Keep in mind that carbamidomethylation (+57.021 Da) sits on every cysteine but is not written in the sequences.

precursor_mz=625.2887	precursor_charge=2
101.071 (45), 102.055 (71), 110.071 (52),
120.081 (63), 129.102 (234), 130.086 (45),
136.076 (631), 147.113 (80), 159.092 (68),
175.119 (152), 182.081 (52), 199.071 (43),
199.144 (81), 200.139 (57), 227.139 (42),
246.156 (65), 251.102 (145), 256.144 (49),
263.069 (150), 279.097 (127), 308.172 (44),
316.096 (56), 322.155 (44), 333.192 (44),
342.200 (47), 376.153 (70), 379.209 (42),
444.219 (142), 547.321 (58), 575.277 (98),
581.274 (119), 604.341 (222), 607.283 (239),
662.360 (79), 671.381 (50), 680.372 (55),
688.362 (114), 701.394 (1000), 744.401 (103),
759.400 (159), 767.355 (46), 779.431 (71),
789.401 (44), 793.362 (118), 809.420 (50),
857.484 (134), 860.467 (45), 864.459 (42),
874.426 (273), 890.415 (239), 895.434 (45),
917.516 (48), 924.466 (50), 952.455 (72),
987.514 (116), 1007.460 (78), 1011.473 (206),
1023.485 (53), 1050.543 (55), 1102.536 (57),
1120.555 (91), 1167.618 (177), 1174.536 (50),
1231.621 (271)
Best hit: M(+15.99)DLDALEAEAR
Reliability: 99%
PTMs: oxidation on M1
Elemental formula: C50H84N14O21S
Error: -2.2 ppm
Cleavages seen: 8 of 10
Measured neutral mass: 1248.563 Da
Stretches of unproven order: E7-E9
Fragment ions: 175.12 [y1] | 246.16 [y2] | 575.28 [y5] | 688.36 [y6] | 759.40 [y7] | 874.43 [y8] | 987.51 [y9] | 1102.54 [y10] | 263.07 [b2] | 376.15 [b3] | 199.07 [b2-CH4SO] | 102.06 [immonium E]

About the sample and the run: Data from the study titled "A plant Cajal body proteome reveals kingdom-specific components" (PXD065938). The sample is from Nicotiana benthamiana. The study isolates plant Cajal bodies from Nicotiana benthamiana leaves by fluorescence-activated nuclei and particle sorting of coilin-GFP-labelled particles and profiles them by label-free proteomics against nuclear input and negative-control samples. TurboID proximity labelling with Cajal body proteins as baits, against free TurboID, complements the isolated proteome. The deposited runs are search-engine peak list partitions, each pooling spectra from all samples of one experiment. Sample details: material: leaf nuclear fractions and isolated Cajal bodies; extract: fluorescence-activated sorted nuclei and particles, crosslink reversed; method: label-free, Orbitrap Exploris 480, top20 HCD; pooled peak list. Cleavage enzyme: trypsin. The peak lists were processed by MaxQuant, which moves fragments of known charge to their 1+ m/z.